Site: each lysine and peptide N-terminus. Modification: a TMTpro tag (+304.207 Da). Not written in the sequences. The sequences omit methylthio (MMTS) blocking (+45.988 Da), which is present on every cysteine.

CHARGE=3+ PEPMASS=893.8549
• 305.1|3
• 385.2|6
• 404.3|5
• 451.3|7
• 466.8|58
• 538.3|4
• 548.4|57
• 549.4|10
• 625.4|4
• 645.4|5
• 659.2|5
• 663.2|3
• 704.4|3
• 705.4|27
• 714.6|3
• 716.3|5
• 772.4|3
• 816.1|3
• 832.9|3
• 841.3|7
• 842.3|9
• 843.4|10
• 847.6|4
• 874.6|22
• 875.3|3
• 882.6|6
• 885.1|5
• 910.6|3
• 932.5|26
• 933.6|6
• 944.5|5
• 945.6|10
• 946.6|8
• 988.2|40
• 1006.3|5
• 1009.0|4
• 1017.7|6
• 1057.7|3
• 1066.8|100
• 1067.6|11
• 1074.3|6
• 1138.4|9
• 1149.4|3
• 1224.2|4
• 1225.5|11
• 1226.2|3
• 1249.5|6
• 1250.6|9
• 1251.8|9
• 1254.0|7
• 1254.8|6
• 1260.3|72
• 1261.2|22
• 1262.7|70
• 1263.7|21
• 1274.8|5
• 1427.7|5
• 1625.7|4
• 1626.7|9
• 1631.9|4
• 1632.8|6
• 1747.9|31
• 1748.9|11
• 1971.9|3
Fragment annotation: 451.3 (y1 +K); 548.4 (y2 +P); 932.5 (y5 +IRD); 466.8 (y5++); 988.2 (y12++); 1074.3 (y14++ +GD); 1138.4 (y15++ +E); 404.3 (b1 +V); 705.4 (b4 +EGD); 1250.6 (b6 +LK); 1632.8 (b10); 1747.9 (b11 +D); 874.6 (b11++); 1009.0 (b13++ +IR); 1066.8 (b14++ +D); 645.4 (y3-H2O); 1057.7 (b14-H2O++); 549.4 (y2 isotope); 933.6 (y5 isotope); 1251.8 (b6 isotope); 1748.9 (b11 isotope)
Ranking: {"VEGDLKGPEVDIRDPK": "very strong, 99%"}
Mods: only the fixed ones
Theoretical neutral mass: 2678.5425 Da
Error: +0.2 ppm
Matched intensity: 54%
Bonds covered: 9 of 15
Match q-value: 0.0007
Organism: Homo sapiens

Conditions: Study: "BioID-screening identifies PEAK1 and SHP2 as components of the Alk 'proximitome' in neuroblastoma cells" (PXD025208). Origin (species): Homo sapiens. Experimental condition: strain: neuroblastoma cell line expressing inducible ALK-BirA*; material: cells; extract: streptavidin pull-down of biotinylated proteins. Protease: trypsin. The instrument in this experiment was Orbitrap Fusion Lumos; ions were fragmented by CID. Fragment tolerance: 0.5 m/z.